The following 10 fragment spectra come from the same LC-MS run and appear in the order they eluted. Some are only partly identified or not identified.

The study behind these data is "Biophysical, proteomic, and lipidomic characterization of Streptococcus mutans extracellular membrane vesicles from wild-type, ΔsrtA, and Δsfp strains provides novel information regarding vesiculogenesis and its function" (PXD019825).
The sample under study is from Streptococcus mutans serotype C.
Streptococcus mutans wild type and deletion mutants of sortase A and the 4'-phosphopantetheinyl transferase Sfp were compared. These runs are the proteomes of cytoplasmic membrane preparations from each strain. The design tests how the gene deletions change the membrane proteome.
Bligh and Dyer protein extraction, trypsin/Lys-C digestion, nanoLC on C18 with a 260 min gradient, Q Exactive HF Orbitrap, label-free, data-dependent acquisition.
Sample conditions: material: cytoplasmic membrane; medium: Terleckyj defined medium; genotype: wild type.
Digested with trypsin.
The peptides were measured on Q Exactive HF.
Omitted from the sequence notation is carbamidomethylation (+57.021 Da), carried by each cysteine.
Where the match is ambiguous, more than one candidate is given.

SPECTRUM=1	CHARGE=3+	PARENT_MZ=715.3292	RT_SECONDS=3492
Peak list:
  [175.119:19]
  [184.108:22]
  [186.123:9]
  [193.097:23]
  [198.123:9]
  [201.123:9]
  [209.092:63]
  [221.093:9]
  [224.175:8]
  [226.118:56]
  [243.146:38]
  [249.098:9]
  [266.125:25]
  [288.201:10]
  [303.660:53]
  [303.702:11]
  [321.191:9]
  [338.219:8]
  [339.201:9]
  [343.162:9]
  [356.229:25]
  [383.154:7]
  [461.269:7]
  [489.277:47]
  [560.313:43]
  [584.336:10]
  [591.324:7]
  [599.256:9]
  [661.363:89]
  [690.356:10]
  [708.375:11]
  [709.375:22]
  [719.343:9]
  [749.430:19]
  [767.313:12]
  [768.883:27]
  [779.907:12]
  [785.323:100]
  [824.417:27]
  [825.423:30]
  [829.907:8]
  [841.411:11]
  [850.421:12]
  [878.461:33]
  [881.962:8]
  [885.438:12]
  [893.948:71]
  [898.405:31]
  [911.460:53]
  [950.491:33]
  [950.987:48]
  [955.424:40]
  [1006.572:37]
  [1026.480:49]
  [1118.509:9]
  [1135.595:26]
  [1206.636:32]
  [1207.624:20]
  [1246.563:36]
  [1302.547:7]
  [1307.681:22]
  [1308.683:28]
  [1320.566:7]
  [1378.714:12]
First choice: HQTMTADIGYDSYTASINR
Reliability: 99%
Explained intensity: 39%; Protein: Lipoprotein (IGS65_006560, A0AAX1K0W3)
Ions assigned:
* 175.119 = y1
* 249.098 = b2-NH3
* 266.125 = b2
* 489.277 = y4
* 560.313 = y5
* 599.256 = b5
* 661.363 = y6
* 767.313 = b7-H2O
* 785.323 = b7
* 824.417 = y7
* 898.405 = b8
* 911.460 = y8
* 955.424 = b9
* 1026.480 = y9
* 1118.509 = b10
* 1246.563 = y11
* 1302.547 = b12-H2O
* 1320.566 = b12

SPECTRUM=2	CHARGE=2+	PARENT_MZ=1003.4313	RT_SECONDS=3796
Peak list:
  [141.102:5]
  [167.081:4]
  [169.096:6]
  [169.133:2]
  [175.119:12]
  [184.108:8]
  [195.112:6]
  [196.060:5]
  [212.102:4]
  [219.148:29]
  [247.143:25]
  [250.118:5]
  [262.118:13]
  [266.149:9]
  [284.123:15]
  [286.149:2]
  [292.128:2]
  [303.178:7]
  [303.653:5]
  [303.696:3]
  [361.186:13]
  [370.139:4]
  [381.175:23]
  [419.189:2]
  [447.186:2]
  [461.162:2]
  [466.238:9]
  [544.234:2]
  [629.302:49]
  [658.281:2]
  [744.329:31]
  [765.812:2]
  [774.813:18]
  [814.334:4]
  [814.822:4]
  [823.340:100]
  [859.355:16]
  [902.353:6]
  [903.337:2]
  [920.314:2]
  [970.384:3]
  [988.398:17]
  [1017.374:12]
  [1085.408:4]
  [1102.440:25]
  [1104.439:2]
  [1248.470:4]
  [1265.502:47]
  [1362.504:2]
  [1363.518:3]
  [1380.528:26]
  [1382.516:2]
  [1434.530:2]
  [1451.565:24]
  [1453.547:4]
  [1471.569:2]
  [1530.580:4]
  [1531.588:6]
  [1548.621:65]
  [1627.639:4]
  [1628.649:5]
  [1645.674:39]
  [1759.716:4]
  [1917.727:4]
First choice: VFNPPADYNEDDYYQR
Reliability: 99%
Explained intensity: 89%; Protein: Adenylate kinase (adk, Q8DS33)
Ions assigned:
* 141.102 = PA-CO internal
* 169.096 = PA internal
* 175.119 = y1
* 184.108 = NP-CO internal
* 195.112 = PP internal
* 212.102 = NP internal
* 219.148 = a2
* 247.143 = b2
* 262.118 = FN internal
* 266.149 = PPA internal
* 284.123 = PAD internal
* 286.149 = y2-NH3
* 292.128 = YQ internal
* 303.178 = y2
* 361.186 = b3
* 381.175 = PPAD internal
* 447.186 = PADY internal
* 466.238 = y3
* 629.302 = y4
* 658.281 = PPADYN internal
* 744.329 = y5
* 765.812 = y12-H2O 2+
* 774.813 = y12 2+
* 814.334 = y13-H2O 2+
* 814.822 = y13-NH3 2+
* 823.340 = y13 2+
* 859.355 = y6
* 970.384 = y7-H2O
* 988.398 = y7
* 1085.408 = y8-NH3
* 1102.440 = y8
* 1248.470 = y9-NH3
* 1265.502 = y9
* 1380.528 = y10
* 1434.530 = y11-NH3
* 1451.565 = y11
* 1531.588 = y12-NH3
* 1548.621 = y12
* 1628.649 = y13-NH3
* 1645.674 = y13
* 1759.716 = y14

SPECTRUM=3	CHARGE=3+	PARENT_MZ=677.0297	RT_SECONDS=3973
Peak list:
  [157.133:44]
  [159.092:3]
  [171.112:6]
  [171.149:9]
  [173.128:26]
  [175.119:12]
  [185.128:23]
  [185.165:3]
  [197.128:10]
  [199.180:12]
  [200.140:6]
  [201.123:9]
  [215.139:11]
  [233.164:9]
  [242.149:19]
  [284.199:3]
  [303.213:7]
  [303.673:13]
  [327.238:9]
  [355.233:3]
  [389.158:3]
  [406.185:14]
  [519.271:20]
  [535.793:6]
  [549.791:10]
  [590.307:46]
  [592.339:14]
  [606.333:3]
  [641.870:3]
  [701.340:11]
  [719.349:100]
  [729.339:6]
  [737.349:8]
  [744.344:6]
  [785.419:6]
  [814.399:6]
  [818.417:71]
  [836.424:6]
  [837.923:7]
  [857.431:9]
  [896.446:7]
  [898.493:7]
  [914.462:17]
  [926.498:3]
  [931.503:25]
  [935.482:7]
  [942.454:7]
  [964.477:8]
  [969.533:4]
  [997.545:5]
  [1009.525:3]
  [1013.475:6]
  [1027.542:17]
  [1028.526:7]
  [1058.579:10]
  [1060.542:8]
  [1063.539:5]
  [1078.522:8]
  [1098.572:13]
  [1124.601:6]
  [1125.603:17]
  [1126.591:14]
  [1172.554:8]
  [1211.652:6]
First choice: ALGLKGKDDAELVEALCAR
Reliability: 99%
Explained intensity: 58%; Protein: Aldehyde-alcohol dehydrogenase (adhE, A0AAX1K2M4)
Ions assigned:
* 157.133 = a2
* 171.112 = LG internal
* 175.119 = y1
* 185.128 = b2
* 233.164 = b5-H2O 2+
* 242.149 = b3
* 327.238 = a4
* 355.233 = b4
* 389.158 = y3-NH3
* 406.185 = y3
* 519.271 = y4
* 549.791 = b11 2+
* 590.307 = y5
* 606.333 = b12 2+
* 701.340 = y6-H2O
* 719.349 = y6
* 818.417 = y7
* 837.923 = y15 2+
* 898.493 = b9
* 931.503 = y8
* 969.533 = b10
* 1060.542 = y9
* 1098.572 = b11
* 1211.652 = b12

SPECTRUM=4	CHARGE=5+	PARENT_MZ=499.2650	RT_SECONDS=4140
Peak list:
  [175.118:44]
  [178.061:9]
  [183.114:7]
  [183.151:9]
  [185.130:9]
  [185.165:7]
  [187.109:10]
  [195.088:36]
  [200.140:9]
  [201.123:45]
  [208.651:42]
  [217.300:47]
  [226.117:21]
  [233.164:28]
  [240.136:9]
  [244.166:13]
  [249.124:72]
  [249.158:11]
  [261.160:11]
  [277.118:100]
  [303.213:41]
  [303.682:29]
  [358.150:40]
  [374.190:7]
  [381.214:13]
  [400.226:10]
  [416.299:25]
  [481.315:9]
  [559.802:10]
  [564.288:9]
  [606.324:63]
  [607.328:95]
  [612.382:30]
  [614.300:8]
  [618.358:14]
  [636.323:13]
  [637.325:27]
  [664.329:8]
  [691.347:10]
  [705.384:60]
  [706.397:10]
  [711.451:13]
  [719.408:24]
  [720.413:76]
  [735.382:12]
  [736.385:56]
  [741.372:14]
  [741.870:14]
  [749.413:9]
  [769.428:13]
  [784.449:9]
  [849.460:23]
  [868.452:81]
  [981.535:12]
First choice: ALGHYLKDITFDHIYSSDLKR
Reliability: 99%
Explained intensity: 29%; Protein: Histidine phosphatase family protein (IGS65_004545, A0AAX1K4N7)
Ions assigned:
* 175.118 = y1
* 185.130 = b2
* 200.140 = y3-NH3 2+
* 208.651 = y3 2+
* 303.213 = y2
* 358.150 = GHY internal
* 416.299 = y3
* 559.802 = y9 2+
* 618.358 = y5
* 705.384 = y6
* 741.372 = y12 2+
* 741.870 = y12 2+ M+1
* 868.452 = y7
* 981.535 = y8

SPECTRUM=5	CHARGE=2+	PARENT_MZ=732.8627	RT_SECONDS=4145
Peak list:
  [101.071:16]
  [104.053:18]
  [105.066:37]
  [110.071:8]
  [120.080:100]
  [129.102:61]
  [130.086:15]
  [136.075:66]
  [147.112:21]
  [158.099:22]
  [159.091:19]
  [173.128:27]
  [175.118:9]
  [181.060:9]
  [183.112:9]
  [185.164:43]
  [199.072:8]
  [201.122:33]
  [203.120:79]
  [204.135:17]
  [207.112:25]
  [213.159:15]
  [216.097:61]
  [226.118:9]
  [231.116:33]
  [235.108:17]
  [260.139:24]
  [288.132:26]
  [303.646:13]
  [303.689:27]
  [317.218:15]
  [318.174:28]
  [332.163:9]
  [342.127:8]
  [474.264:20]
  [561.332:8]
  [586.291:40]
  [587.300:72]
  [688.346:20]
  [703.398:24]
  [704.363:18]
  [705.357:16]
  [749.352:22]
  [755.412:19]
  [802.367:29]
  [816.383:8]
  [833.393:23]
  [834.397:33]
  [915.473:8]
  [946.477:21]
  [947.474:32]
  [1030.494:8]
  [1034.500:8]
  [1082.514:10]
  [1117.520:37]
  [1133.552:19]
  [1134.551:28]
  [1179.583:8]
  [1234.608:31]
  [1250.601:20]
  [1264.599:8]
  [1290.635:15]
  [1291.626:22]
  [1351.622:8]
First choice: ISFSDLNTPDEVK
Reliability: 99%
Explained intensity: 28%; Protein: cysteine desulfurase (IGS65_002990, A0AAX1K4N9)
Ions assigned:
* 120.080 = immonium F
* 129.102 = y1-H2O
* 130.086 = y1-NH3
* 147.112 = y1
* 173.128 = a2
* 183.112 = b2-H2O
* 201.122 = b2
* 342.127 = PDE internal
* 587.300 = y5
* 688.346 = y6
* 915.473 = y8
* 1030.494 = y9
* 1117.520 = y10
* 1264.599 = y11
* 1351.622 = y12
Likely also present: MVTWLETEGVGNK, charge 2, m/z 732.36; its peaks: b2 231.116, y3 318.174, b3 332.163, y5 474.264, y8 833.393, y9 946.477

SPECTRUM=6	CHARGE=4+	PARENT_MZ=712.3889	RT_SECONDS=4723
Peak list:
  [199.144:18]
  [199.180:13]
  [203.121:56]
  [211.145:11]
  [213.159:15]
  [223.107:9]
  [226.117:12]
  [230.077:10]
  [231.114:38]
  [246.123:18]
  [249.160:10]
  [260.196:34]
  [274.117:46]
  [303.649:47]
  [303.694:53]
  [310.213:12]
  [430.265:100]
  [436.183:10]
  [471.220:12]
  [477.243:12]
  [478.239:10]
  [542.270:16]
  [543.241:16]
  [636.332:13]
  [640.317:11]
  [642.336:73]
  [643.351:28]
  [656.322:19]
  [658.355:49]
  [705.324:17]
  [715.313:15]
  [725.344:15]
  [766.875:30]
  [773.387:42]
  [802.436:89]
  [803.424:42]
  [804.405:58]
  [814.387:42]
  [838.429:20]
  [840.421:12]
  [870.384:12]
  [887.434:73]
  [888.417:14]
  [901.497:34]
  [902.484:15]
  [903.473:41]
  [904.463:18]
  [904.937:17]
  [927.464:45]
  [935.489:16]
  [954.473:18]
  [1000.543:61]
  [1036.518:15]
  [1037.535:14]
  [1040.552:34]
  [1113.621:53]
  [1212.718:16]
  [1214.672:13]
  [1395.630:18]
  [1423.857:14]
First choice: ANKYLYSNPTASNPLVLVVPKDSDIK
Reliability: 90%
Explained intensity: 13%
Ions assigned:
* 260.196 = y2
* 477.243 = b4
* 802.436 = y7
* 840.421 = b7
* 901.497 = y8
* 954.473 = b8
* 1212.718 = y11
Likely also present: LQHYYVVYGSQNNQLIIGDPDPSVK, charge 4, m/z 712.61; its peaks: y4 430.265, b4 542.270, b6 804.405, b7 903.473

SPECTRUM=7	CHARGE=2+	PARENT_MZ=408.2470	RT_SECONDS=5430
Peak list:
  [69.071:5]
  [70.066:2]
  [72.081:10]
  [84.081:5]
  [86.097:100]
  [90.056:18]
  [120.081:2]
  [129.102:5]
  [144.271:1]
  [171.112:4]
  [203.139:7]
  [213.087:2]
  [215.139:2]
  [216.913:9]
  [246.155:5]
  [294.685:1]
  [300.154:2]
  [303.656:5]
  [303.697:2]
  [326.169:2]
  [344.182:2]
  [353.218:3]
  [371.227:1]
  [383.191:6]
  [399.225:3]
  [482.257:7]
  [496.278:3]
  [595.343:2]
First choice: VGLETLIA
Reliability: 90%
Explained intensity: 77%; Protein: Purine nucleoside phosphorylase DeoD-type (deoD, A0AAX1K441)
Ions assigned:
* 72.081 = immonium V
* 86.097 = immonium L/I
* 90.056 = y1
* 129.102 = a2
* 171.112 = GL internal
* 203.139 = y2
* 215.139 = TL internal
* 300.154 = GLE internal
* 326.169 = LET-H2O internal
* 344.182 = LET internal
* 371.227 = a4
* 399.225 = b4
* 482.257 = b5-H2O
* 595.343 = b6-H2O

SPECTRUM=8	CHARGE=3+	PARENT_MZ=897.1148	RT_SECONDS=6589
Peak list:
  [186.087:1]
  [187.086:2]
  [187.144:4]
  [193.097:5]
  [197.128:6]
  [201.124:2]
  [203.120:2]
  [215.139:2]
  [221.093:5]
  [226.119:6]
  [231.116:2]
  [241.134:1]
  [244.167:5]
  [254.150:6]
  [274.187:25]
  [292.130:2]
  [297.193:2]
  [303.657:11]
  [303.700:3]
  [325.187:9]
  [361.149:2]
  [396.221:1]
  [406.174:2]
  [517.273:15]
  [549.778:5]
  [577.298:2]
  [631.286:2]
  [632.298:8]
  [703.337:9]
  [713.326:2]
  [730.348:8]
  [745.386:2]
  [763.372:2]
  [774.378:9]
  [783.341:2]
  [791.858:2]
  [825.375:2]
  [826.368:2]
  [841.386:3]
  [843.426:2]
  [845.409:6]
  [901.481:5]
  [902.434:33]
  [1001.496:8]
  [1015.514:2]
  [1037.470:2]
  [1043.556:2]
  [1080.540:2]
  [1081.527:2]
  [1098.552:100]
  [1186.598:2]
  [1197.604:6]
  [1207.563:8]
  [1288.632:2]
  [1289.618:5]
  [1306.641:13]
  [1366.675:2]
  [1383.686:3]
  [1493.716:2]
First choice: GYANPQVSGYLGVWVPVGAAADQDVR
Reliability: 99%
Explained intensity: 82%
Ions assigned:
* 186.087 = AN internal
* 193.097 = a2
* 197.128 = VP internal
* 221.093 = b2
* 226.119 = PQ internal
* 254.150 = PVG internal
* 274.187 = y2
* 292.130 = b3
* 325.187 = PQV internal
* 396.221 = PVGAA internal
* 406.174 = b4
* 517.273 = y4
* 549.778 = y11 2+
* 631.286 = b6
* 632.298 = y5
* 703.337 = y6
* 713.326 = b7-NH3
* 730.348 = b7
* 774.378 = y7
* 845.409 = y8
* 902.434 = y9
* 1001.496 = y10
* 1037.470 = b10
* 1080.540 = y11-H2O
* 1081.527 = y11-NH3
* 1098.552 = y11
* 1197.604 = y12
* 1207.563 = b12
* 1288.632 = b13-H2O
* 1289.618 = b13-NH3
* 1306.641 = b13
* 1366.675 = y13-NH3
* 1383.686 = y13

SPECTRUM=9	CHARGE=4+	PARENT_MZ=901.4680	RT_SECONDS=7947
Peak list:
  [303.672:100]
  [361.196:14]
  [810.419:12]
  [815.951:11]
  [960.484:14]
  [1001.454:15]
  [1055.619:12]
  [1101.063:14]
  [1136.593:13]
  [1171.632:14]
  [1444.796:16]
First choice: MIDEGVAGVEFIAANTDIQALSSSKAETVIQLGPK
Reliability: 60%
Ions assigned:
* 1001.454 = b10
* 1055.619 = y10
* 1171.632 = y23 2+
* 1444.796 = y14

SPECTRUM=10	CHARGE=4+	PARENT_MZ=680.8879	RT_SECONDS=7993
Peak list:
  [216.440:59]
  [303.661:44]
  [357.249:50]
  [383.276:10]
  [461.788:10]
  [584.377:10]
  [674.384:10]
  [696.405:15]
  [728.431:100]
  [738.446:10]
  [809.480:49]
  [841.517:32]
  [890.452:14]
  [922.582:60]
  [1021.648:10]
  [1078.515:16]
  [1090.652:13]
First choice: LLRPDTILVSIMAVNNEIGSVQPIK
Reliability: 90%
Explained intensity: 70%; Protein: Cysteine desulfurase (IGS65_003920, A0AAX1K561)
Ions assigned:
* 357.249 = y3
* 383.276 = b3
* 461.788 = b8 2+
* 584.377 = y5
* 696.405 = b6
* 728.431 = y7
* 809.480 = b7
* 841.517 = y8
* 922.582 = b8
* 1021.648 = b9
* 1090.652 = b10-H2O